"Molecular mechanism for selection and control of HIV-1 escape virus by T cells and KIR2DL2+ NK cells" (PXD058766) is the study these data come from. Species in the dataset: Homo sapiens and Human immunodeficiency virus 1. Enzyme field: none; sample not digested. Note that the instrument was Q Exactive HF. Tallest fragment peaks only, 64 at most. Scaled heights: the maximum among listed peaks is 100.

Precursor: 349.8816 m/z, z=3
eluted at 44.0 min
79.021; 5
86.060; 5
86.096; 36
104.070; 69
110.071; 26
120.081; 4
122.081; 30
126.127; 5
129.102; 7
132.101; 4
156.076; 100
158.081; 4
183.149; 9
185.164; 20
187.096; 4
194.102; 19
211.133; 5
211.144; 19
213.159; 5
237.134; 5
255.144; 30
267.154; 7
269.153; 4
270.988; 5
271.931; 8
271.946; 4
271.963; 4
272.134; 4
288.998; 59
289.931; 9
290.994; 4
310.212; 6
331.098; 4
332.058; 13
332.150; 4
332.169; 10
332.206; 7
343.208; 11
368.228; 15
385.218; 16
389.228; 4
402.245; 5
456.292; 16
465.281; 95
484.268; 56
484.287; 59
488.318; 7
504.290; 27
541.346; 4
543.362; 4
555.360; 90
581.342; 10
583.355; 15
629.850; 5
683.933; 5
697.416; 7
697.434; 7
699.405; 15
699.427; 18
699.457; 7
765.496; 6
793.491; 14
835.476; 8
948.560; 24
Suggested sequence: VIRDVPLVH (0.99)
Modified residues: none
Formula: C48H82N14O12
Precursor mass error: -0.7 ppm
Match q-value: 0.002
Protein: F-box/LRR-repeat protein 18 (FBXL18, Q96ME1)
Organism: Homo sapiens
Measured neutral mass: 1046.623 Da
Order taken from the database: R3-D4
Fragment assignments:
| m/z | ion |
|---|---|
| 156.076 | y1 |
| 255.144 | y2 |
| 368.228 | y3 |
| 465.281 | y4 |
| 835.476 | y7 |
| 948.560 | y8 |
| 213.159 | b2 |
| 484.287 | b4 |
| 583.355 | b5 |
| 793.491 | b7 |
| 237.134 | y2-H2O |
| 185.164 | a2 |
| 456.292 | a4 |
| 555.360 | a5 |
| 765.496 | a7 |
| 183.149 | internal-PL-CO |
| 211.144 | internal-PL |
| 272.134 | internal-RD |
| 310.212 | internal-VPL |
| 385.218 | internal-IRD |
| 86.096 | immonium L/I |
| 110.071 | immonium H |